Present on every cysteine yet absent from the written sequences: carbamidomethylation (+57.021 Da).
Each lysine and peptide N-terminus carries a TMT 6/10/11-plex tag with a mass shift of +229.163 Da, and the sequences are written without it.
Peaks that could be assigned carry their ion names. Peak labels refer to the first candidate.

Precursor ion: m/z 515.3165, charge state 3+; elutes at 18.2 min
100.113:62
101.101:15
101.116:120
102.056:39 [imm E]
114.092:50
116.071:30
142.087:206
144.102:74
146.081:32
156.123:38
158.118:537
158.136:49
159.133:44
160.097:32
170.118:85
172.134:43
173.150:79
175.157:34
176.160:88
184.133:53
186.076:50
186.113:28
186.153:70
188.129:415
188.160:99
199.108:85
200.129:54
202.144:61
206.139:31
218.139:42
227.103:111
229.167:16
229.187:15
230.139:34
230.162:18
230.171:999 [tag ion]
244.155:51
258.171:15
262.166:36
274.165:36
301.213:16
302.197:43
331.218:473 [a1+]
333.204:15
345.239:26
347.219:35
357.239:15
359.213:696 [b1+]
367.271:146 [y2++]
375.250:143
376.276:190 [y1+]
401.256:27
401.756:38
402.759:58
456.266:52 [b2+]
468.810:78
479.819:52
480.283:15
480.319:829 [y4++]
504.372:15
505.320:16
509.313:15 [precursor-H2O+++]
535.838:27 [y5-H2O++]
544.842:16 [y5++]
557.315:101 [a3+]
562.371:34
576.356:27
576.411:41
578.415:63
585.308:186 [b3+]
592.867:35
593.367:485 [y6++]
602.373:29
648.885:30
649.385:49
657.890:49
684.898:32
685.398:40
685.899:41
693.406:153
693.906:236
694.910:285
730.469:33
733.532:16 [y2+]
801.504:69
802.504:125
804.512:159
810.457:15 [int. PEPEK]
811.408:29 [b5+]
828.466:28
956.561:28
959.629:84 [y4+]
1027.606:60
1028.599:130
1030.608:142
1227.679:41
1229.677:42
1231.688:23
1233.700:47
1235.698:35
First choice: EPEPEKK
Confidence: 95%
PTMs: only the fixed ones | Monoisotopic mass: 1542.9226 Da

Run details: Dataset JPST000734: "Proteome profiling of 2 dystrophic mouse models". The biological material was derived from Mus musculus. Experimental condition: strain: C57BL/6 background; material: tibialis anterior muscle; health: mixed: healthy and Duchenne muscular dystrophy models; time: 80 weeks of age; multiplexed genotypes: wild type, mdx, mdx52 (3 mice each); fraction: IEF fraction 67. The sample was digested using trypsin. MS/MS on Q Exactive, fragmentation by HCD.